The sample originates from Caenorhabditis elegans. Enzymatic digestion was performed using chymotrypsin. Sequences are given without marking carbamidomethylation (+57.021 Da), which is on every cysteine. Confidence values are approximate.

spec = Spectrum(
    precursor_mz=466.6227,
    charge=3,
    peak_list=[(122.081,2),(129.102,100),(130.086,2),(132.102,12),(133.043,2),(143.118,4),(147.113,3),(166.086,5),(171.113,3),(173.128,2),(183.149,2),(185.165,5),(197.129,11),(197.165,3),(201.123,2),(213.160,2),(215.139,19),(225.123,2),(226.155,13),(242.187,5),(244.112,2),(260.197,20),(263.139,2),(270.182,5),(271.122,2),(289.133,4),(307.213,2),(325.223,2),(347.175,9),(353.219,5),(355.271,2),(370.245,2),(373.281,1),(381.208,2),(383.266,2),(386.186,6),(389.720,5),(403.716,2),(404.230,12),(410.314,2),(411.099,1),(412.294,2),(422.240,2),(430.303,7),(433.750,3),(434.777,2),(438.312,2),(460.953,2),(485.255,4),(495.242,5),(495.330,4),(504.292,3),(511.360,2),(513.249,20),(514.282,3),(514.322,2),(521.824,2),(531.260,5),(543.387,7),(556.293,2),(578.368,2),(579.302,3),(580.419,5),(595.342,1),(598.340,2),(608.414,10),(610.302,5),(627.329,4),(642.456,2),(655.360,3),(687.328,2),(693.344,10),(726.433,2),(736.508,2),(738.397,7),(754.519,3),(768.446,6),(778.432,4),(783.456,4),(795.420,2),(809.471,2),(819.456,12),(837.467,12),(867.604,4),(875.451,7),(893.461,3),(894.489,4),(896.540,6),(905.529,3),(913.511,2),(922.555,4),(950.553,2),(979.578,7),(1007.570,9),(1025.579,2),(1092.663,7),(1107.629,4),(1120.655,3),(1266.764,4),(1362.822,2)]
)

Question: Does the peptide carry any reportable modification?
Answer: Nope.

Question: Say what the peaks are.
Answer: 132.102 is y1 +L; 260.197 is y2 +K; 373.281 is y3 +I; 430.303 is y4 +G; 543.387 is y5 +I; 642.456 is y6 +V; 867.604 is y8 +PK; 514.322 is y9++ +C; 578.368 is y10++ +K; 531.260 is b4; 1025.579 is b9; 1266.764 is b11 +IK; 242.187 is y2-H2O; 355.271 is y3-H2O; 412.294 is y4-H2O; 225.123 is b2-H2O; 353.219 is b3-H2O; 513.249 is b4-H2O; 610.302 is b5-H2O; 738.397 is b6-H2O; 837.467 is b7-H2O; 950.553 is b8-H2O; 1007.570 is b9-H2O; 504.292 is b9-H2O++; 1120.655 is b10-H2O; 215.139 is a2; 270.182 is int VIG; 325.223 is int PKV; 383.266 is int VIGI; 386.186 is int KCP; 485.255 is int CPKV; 495.330 is int PKVIG; 514.282 is int KCPK; 608.414 is int PKVIGI; 133.043 is imm C(cam)

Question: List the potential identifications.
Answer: ELKCPKVIGIKL
Match confidence: very strong